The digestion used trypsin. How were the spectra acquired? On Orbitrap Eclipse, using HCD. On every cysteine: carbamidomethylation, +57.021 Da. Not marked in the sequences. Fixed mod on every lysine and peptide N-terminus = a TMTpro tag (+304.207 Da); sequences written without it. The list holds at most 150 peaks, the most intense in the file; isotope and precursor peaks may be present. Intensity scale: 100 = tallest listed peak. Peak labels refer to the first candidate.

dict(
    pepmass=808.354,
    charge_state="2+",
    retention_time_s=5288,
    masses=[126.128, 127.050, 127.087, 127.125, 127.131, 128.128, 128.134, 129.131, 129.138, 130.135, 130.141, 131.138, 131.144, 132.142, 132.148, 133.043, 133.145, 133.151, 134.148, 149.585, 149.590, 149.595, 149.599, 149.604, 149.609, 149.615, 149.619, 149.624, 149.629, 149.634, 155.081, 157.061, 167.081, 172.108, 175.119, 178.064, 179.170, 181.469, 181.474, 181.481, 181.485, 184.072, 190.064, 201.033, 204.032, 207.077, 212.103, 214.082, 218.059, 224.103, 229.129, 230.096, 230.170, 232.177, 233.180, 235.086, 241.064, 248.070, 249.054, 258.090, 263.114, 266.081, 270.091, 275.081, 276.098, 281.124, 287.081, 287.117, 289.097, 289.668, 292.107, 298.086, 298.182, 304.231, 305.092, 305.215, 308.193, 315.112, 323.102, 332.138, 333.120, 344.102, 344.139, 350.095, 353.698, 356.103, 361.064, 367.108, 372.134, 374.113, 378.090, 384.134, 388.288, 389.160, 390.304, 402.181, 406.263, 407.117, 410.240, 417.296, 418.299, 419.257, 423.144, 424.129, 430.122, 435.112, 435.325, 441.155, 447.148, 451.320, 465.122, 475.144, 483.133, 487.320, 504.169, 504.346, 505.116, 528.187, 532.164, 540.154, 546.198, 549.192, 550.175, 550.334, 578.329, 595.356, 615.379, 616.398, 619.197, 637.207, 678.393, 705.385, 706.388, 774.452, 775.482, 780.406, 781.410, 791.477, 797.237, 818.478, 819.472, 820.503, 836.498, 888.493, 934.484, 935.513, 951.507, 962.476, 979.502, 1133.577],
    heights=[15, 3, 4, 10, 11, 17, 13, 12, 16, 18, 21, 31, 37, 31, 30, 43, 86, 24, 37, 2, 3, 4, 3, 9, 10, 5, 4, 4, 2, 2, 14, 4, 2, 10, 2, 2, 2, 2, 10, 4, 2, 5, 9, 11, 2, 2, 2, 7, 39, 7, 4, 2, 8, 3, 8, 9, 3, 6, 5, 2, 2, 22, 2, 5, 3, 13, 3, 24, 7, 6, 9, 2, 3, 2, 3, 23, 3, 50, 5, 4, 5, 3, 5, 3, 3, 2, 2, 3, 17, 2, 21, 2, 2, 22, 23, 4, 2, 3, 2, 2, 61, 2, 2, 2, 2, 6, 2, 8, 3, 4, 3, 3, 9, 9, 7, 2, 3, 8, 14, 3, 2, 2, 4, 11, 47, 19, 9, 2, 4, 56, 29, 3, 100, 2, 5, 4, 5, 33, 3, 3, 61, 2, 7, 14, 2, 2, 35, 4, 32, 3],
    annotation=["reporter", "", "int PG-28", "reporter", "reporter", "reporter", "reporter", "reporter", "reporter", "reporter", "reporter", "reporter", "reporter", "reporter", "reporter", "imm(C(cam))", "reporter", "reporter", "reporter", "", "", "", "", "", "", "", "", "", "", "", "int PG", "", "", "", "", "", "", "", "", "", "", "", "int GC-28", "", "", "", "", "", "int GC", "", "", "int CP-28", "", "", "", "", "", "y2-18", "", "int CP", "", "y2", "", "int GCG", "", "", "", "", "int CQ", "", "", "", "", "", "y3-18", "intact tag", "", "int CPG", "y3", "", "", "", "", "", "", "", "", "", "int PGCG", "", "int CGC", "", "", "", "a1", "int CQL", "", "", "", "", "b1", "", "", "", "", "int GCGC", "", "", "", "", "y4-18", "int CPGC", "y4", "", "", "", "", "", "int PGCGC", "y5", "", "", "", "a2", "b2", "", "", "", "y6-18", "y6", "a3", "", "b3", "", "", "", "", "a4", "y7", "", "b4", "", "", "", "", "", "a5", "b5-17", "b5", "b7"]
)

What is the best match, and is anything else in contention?
LCQLCPGCGCS
How sure: very strong

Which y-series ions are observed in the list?
y2, y3, y4, y5, y6 and y7.

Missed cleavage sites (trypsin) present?
None were missed.